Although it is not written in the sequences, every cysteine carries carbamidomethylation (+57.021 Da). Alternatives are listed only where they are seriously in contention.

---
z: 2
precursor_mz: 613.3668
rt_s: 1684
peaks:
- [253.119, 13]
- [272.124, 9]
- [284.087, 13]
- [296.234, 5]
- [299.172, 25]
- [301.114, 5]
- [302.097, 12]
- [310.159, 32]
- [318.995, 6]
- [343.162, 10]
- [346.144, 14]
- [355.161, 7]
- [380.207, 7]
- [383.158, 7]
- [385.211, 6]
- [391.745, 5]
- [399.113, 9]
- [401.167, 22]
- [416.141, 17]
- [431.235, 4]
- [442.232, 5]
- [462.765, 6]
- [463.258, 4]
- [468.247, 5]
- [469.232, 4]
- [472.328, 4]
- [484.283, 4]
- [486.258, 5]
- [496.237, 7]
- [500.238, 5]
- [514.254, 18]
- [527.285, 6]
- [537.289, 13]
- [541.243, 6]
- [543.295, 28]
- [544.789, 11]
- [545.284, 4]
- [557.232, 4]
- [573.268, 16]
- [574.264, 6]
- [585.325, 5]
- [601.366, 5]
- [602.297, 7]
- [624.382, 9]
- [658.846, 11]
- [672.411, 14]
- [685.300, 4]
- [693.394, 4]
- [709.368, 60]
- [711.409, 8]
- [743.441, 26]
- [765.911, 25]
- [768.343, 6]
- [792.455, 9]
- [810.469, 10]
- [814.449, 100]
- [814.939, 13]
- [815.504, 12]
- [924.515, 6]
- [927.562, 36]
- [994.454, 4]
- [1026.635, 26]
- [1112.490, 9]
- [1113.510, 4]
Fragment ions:
472.328 y4
601.366 y5
672.411 y6
743.441 y7
927.562 y9
1026.635 y10
299.172 b3
Match: AQVLAAAEILAR (confidence 0.99)
Modified residues: none
Monoisotopic mass: 1224.7190 Da
Error: +0.0 ppm
Cleavages seen: 6 of 11
Measured neutral mass: 1224.719 Da
Residues the ladder does not order: A1-Q2, L4-A5, I9-R12

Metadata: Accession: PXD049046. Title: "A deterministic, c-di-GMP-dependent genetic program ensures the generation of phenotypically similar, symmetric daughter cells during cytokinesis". The material is from Myxococcus xanthus. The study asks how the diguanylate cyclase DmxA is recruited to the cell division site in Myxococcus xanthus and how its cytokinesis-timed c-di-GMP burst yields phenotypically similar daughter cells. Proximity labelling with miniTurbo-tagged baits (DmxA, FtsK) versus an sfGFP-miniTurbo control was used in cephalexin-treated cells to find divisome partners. Cells with biotin 100 µM and cephalexin 35 µg/ml for 4 h; RIPA lysis, streptavidin bead enrichment, on-bead trypsin digest, C18 desalting; nanoLC C18 40 min gradient, Orbitrap Exploris 480, data-dependent acquisition. The proteins underwent trypsin digestion. The instrument was Orbitrap Exploris 480, and the fragmentation method was HCD.